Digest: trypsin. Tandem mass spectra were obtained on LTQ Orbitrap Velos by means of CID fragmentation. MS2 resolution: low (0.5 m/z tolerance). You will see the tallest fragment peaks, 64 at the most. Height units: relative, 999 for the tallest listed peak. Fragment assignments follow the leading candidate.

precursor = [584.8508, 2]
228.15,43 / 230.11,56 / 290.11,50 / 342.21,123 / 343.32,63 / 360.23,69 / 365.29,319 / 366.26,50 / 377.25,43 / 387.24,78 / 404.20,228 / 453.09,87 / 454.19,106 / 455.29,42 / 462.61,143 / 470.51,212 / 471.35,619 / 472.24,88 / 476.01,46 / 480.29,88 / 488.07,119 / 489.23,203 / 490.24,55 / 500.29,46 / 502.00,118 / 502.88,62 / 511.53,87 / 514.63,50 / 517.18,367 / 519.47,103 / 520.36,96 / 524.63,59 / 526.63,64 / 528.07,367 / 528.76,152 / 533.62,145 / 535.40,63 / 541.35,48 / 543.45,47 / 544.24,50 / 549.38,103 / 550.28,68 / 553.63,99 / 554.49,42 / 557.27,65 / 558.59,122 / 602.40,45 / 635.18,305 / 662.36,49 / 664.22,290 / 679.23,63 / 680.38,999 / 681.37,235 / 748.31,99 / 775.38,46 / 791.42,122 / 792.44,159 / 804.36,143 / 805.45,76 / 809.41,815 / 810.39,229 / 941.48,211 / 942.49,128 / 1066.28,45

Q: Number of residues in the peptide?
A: 10 residues.

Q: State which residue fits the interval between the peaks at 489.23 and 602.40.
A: A residue mass of 113.08, that of leucine or isoleucine (L/I), matches the observed gap of 113.17.

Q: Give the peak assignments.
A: 228.15 b(2), 342.21 b(3)-H2O, 360.23 b(3), 365.29 y(3), 366.26 y(3) isotope, 471.35 y(8)++, 480.29 y(4), 489.23 b(4), 490.24 b(4) isotope, 528.07 y(9)++, 602.40 b(5), 662.36 y(6)-H2O, 680.38 y(6), 681.37 y(6) isotope, 791.42 y(7)-H2O, 792.44 y(7)-NH3, 804.36 b(7), 805.45 b(7) isotope, 809.41 y(7), 810.39 y(7) isotope, 941.48 y(8), 942.49 y(8) isotope

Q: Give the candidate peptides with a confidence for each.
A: {"INK[+4.0251]ELSDLAR[+6.0201]": "99%"}

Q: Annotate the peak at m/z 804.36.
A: m/z 804.36 represents b(7), namely the first 7 residues (INKELSD), charge 1+.

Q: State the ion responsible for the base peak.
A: m/z 680.38 is due to y(6), that is, the last 6 residues (LSDLAR), charge 1+.

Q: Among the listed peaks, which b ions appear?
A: b2, b3, b4, b5 and b7.